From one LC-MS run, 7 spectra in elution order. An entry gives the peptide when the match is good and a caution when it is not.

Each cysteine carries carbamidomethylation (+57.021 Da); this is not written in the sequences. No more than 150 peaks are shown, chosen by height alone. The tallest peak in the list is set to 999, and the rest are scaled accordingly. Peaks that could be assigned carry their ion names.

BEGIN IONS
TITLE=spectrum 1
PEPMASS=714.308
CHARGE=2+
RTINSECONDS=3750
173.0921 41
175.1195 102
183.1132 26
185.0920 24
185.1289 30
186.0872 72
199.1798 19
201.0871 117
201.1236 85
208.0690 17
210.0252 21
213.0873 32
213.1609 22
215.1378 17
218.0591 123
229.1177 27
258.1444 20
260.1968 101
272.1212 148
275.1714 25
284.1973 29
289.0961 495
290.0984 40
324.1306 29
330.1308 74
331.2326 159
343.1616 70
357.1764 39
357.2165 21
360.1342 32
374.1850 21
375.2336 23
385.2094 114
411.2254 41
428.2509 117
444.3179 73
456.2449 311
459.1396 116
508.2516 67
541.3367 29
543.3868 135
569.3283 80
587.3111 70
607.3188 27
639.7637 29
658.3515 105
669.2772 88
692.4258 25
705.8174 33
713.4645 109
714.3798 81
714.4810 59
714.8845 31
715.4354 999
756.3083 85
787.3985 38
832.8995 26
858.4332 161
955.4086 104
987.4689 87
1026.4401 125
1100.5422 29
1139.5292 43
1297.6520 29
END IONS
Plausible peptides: unassigned

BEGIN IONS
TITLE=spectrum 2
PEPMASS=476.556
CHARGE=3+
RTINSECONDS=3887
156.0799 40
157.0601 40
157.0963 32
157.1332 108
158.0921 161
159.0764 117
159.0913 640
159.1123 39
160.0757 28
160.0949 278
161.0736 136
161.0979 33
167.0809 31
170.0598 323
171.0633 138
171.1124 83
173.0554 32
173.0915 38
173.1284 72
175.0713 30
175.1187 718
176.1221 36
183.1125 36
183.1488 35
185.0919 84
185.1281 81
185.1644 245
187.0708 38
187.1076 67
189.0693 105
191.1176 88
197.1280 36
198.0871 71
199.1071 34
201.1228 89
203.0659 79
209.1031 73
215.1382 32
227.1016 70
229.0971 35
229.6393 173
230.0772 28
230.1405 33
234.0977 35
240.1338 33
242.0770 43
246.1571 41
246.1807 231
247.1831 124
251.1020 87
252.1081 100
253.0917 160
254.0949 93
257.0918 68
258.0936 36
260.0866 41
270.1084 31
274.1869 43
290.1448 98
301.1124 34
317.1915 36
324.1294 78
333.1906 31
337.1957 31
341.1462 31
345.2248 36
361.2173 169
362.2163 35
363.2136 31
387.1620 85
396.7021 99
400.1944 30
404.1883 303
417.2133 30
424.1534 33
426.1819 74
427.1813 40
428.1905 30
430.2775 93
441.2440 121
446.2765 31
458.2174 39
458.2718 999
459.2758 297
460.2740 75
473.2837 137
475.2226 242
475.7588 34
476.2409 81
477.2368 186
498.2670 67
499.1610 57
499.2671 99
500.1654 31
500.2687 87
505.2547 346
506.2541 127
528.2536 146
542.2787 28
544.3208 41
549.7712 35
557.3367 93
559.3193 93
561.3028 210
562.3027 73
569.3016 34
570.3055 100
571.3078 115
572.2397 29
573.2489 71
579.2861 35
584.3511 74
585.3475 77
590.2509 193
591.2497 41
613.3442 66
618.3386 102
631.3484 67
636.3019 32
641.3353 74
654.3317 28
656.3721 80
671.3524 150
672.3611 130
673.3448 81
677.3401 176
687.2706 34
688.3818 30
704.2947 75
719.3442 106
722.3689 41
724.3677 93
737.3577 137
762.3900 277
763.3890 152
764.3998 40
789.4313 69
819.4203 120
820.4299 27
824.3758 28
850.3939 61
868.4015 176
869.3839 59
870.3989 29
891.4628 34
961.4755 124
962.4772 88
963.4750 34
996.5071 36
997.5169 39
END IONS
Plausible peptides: unidentified

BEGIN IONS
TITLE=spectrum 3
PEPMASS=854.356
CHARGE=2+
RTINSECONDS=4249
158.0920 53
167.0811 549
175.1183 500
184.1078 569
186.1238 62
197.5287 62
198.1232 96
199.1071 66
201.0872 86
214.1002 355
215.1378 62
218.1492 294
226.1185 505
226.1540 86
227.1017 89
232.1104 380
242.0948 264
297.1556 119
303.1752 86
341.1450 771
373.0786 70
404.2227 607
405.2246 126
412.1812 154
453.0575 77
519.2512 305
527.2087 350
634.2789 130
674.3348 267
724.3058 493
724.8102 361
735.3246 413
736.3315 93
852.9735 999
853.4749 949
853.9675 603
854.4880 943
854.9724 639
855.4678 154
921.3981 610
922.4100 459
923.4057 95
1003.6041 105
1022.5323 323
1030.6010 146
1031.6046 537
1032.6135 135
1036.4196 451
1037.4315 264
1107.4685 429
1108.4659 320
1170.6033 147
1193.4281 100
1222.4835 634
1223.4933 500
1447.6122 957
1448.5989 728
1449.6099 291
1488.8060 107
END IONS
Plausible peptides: none found
Seems to contain ions of: QMPQDADWTDDTGAR (2+, m/z 853.86): y1 175.1183, y3 303.1752, y4 404.2227, y5 519.2512, y6 634.2789, y7 735.3246, y10 1107.4685, y13 1447.6122

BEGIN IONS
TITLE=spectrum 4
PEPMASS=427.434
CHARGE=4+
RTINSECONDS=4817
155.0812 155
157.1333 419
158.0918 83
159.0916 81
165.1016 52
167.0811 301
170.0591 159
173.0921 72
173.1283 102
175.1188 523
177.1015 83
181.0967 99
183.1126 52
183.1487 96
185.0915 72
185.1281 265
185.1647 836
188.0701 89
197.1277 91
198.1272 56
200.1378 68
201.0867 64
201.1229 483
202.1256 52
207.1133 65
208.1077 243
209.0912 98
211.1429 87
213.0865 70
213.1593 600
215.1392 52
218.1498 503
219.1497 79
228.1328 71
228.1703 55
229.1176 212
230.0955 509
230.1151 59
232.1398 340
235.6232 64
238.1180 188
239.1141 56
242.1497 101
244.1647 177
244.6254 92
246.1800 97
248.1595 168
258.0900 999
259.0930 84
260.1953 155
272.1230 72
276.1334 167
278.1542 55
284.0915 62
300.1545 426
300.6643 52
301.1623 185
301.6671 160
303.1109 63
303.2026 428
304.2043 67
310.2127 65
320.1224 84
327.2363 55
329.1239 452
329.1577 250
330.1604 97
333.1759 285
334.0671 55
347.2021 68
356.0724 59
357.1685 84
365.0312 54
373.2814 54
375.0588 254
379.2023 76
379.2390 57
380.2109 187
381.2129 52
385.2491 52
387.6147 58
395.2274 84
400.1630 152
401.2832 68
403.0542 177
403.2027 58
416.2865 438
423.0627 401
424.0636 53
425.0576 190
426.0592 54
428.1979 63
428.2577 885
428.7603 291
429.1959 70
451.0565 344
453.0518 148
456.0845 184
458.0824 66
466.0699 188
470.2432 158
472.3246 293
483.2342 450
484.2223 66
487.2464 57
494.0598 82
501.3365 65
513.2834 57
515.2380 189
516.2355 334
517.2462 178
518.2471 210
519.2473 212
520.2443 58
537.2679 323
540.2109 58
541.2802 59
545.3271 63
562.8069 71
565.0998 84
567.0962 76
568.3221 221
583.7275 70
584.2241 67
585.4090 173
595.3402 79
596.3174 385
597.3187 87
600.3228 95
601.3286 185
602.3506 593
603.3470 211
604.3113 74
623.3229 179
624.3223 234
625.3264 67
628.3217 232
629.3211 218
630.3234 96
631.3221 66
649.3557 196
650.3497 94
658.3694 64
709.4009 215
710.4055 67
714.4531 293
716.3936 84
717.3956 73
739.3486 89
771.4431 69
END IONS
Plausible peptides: no reliable match

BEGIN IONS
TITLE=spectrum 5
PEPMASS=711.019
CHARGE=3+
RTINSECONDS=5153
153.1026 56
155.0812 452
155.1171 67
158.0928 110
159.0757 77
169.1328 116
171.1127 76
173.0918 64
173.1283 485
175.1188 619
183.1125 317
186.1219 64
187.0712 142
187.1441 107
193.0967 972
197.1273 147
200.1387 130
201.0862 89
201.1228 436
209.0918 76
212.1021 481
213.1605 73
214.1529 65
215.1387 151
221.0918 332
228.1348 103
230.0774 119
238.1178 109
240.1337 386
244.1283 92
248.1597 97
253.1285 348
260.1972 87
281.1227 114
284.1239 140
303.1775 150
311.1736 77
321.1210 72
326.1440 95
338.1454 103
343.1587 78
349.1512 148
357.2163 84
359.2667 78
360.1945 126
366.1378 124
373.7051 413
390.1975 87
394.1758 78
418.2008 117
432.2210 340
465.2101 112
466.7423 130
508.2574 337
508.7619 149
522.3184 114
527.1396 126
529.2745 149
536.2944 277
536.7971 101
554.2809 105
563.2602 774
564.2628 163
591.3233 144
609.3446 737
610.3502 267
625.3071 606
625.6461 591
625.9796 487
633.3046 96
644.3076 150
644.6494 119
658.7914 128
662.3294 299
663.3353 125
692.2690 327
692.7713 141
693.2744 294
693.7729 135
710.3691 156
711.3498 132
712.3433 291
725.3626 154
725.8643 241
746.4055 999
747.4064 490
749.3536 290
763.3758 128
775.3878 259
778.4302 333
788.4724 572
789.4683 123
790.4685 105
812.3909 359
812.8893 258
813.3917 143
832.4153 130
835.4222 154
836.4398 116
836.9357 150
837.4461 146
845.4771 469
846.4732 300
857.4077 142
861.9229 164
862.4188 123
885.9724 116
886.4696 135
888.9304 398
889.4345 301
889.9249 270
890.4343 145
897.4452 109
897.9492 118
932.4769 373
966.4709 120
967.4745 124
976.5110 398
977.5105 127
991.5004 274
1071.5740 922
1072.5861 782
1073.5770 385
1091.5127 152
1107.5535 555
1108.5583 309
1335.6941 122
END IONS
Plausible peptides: no confident match

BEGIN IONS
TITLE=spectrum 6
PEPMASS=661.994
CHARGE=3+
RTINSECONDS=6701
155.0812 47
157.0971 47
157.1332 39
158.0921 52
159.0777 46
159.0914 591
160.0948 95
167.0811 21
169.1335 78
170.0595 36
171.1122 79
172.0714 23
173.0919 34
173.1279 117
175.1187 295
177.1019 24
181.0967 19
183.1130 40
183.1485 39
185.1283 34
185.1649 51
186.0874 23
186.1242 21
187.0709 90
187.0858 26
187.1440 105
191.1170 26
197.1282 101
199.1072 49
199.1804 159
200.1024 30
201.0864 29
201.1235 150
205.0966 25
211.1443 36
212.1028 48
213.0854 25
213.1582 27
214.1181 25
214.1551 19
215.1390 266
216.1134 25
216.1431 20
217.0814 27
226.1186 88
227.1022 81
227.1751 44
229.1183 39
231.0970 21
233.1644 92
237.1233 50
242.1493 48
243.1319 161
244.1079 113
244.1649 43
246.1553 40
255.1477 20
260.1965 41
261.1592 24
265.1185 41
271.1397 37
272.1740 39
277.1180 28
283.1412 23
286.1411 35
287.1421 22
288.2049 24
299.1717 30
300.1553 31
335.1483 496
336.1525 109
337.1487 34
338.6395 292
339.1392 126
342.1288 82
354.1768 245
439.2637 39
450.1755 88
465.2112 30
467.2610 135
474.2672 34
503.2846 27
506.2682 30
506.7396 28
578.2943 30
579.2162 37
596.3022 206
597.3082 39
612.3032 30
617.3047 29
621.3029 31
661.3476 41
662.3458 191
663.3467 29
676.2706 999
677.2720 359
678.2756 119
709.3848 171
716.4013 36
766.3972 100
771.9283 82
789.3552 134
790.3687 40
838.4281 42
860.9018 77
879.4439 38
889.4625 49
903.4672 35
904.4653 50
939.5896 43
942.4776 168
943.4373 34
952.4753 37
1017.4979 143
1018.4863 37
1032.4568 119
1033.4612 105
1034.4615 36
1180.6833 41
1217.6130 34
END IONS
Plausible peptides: no peptide assigned
Seems to contain ions of: LEPGAQIEIGWLPEDCR (3+, m/z 661.66): y1 175.1187, b2 243.1319, y2 335.1483, y3 450.1755, y4 579.2162, b6 596.3022, y5 676.2706, b7 709.3848, y6 789.3552, b8 838.4281, y8 1032.4568

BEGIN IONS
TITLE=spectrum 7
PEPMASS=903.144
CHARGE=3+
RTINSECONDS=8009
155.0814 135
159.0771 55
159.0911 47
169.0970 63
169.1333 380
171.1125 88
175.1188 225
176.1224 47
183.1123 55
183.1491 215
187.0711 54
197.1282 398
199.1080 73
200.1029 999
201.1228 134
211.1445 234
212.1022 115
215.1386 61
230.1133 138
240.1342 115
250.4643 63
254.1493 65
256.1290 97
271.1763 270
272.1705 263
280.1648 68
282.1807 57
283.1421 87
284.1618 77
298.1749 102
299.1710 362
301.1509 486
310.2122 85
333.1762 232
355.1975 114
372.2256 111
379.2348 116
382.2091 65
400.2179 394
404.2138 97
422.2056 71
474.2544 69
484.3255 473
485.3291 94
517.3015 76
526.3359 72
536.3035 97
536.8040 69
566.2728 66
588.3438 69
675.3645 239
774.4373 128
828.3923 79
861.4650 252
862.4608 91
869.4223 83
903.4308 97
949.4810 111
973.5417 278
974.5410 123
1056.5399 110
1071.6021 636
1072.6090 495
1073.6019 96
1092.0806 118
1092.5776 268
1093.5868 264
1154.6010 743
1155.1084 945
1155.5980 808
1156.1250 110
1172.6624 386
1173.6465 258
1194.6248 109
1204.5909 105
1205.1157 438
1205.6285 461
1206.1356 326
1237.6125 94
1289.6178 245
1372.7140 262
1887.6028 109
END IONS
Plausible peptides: unknown

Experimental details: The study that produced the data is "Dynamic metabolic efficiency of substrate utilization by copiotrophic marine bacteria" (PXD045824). Organisms in this study: Alteromonas macleodii and Ruegeria pomeroyi DSS-3. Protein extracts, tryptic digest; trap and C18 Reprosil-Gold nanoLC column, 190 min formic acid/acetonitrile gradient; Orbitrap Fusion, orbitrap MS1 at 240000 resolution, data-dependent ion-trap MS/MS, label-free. The sample: strain: DSS-3; material: cells; medium: acetate. Cleavage enzyme: trypsin. The instrument was Orbitrap Fusion.